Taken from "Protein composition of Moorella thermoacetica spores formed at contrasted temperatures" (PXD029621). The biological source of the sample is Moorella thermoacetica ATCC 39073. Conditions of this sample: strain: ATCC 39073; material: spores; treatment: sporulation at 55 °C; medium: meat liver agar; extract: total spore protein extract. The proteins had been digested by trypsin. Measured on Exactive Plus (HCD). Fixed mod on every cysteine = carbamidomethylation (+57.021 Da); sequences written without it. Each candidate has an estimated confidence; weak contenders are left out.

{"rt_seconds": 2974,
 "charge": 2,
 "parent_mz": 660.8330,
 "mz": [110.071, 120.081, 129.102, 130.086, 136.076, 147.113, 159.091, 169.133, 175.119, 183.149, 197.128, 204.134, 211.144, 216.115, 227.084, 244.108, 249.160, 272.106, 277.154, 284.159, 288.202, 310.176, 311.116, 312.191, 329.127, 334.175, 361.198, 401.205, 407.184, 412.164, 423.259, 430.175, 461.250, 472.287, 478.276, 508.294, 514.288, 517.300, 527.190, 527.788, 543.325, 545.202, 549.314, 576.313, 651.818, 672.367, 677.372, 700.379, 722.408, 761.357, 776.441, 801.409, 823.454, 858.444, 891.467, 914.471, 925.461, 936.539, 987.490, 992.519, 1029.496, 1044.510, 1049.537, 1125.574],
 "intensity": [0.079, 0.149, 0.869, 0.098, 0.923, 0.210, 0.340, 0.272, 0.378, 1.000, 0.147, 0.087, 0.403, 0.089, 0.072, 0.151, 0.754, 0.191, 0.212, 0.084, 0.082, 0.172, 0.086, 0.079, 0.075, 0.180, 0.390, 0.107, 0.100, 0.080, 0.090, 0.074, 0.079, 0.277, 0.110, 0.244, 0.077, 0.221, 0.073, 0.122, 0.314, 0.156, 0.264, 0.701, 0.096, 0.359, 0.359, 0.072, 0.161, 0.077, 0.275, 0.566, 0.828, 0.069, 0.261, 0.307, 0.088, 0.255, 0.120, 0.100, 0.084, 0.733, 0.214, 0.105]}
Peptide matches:
1. LYGWEEAPVTR [very high]
Modified residues: none | Elemental formula: C61H89N15O18 | Theoretical neutral mass: 1319.6510 Da | Precursor error: +0.3 ppm | Matched intensity: 33% | Bond coverage: 7 of 10 | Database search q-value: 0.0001 | Measured neutral mass: 1319.651 Da | Residues the ladder does not order: L1-Y2, P8-T10
Interpreted peaks: Y immonium 136.076; W immonium 159.091; y1 175.119; a2 249.160; b2 277.154; b3 334.175; y7^2 401.205; y4 472.287; y5 543.325; y6 672.367; y7 801.409; y8 987.490; y9 1044.510